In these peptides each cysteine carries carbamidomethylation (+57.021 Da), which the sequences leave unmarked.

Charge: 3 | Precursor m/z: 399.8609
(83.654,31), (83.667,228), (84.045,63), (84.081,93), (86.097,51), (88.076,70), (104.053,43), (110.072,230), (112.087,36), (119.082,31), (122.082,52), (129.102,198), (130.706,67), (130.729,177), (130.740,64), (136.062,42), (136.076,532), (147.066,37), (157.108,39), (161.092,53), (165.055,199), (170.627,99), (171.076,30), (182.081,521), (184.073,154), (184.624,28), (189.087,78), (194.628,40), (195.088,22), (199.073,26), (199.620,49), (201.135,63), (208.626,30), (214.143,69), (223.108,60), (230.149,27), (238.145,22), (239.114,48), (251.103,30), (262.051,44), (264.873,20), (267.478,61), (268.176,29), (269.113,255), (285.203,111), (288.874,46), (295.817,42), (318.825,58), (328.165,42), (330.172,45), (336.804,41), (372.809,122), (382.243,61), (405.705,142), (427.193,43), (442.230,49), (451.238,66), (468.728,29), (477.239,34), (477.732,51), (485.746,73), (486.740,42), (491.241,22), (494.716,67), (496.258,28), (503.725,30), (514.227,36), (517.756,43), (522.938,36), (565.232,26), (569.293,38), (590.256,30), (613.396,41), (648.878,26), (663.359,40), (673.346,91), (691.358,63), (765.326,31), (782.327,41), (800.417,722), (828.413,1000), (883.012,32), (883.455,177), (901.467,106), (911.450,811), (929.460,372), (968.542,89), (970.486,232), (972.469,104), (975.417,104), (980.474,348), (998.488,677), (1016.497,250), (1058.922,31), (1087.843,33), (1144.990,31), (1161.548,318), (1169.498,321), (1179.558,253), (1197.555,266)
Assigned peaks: 84.081 (immonium K-NH3); 104.053 (immonium M); 110.072 (immonium H); 112.087 (immonium R-NH3); 136.076 (immonium Y); 161.092 (internal-ST-CO); 171.076 (internal-ST-H2O); 182.081 (y1); 189.087 (internal-ST); 199.620 (b3-H2O^2); 208.626 (b3^2); 239.114 (internal-TH); 251.103 (y2-H2O); 268.176 (b2-NH3); 269.113 (y2); 285.203 (b2); 405.705 (b7-H2O^2); 427.193 (internal-STHT); 590.256 (y5-H2O); 663.359 (a6); 673.346 (b6-H2O); 691.358 (b6); 782.327 (y7); 800.417 (a7); 828.413 (b7); 901.467 (a8); 911.450 (b8-H2O); 929.460 (b8); 998.488 (b9-H2O); 1016.497 (b9)
Best candidate: RKMSSTHTSY (confidence 99%)
Calculated monoisotopic mass: 1196.5608 Da
Explained intensity: 54%
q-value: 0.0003
Species: Homo sapiens
Residues whose order the peaks leave open: R1-K2, S4-T6

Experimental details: Derived from Homo sapiens. No protease digestion was performed before the peptides were measured. Instrument of acquisition: Q Exactive HF.